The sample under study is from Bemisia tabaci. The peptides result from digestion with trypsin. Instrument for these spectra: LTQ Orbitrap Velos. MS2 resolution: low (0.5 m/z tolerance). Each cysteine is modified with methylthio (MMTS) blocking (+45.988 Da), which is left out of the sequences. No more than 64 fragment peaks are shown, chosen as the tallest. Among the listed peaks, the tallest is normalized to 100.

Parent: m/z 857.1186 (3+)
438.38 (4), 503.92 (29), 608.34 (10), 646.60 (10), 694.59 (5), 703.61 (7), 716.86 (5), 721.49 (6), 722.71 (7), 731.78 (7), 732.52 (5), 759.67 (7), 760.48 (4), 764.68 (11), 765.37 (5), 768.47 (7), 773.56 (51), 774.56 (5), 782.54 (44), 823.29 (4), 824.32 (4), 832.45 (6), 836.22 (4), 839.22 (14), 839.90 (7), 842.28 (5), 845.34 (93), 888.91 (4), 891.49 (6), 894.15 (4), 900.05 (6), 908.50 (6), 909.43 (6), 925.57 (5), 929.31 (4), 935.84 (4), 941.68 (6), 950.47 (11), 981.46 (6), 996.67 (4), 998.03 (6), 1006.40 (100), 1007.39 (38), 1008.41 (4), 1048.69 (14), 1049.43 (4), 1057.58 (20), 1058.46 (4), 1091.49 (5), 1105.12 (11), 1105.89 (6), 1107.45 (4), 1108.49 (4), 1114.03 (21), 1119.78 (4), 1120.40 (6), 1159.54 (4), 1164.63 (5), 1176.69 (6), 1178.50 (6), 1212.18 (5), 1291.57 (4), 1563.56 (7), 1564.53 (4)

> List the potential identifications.
EGGVITLTGAHAALNGTPGMIGYGLAK (very high, 99%)

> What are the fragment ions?
y10++ (503.92), y6 (608.34), b14++ (646.60), y7 (721.49), b17-H2O++ (773.56), b17++ (782.54), y19++ (900.05), y20++ (950.47), b21++ (981.46), y10 (1006.40), y10 isotope (1007.39), y22-H2O++ (1048.69), y22++ (1057.58), b23++ (1091.49), y23-H2O++ (1105.12), y23++ (1114.03), y12 (1164.63), b25++ (1176.69), b13 (1178.50), b14 (1291.57)

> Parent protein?
Dihydropteridine reductase (BEMITA_LOCUS10921, A0A9P0AJ48), residues 122 to 148.

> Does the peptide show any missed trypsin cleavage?
No missed sites.

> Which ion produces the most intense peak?
The ion at m/z 1006.40 is y10, corresponding to the last 10 residues (PGMIGYGLAK), charge 1+.

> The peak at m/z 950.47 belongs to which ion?
For m/z 950.47, the assignment is y20++: the last 20 residues (TGAHAALNGTPGMIGYGLAK), charge 2+.